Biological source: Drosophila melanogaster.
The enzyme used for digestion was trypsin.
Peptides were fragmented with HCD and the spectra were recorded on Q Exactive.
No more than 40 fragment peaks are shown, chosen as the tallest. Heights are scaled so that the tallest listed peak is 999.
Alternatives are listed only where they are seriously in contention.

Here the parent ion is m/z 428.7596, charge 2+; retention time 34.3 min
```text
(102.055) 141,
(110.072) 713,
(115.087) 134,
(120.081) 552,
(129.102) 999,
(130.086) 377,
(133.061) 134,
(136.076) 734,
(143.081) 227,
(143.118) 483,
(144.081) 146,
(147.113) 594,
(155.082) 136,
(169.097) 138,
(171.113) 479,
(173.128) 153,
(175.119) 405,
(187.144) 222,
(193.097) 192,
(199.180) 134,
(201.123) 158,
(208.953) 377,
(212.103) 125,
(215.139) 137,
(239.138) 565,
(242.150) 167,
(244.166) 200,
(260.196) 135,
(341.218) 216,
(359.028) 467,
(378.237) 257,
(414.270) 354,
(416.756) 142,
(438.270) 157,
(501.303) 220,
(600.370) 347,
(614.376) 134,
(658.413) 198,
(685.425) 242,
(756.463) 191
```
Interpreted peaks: imm(E) (102.055); y1-H2O+ (129.102); y1-NH3+ (130.086); y1+ (147.113); a2+ (171.113); a3+ (242.150); y7++ (378.237); y6+ (658.413)
Likeliest peptide: TPALVVEK 80%; other 20%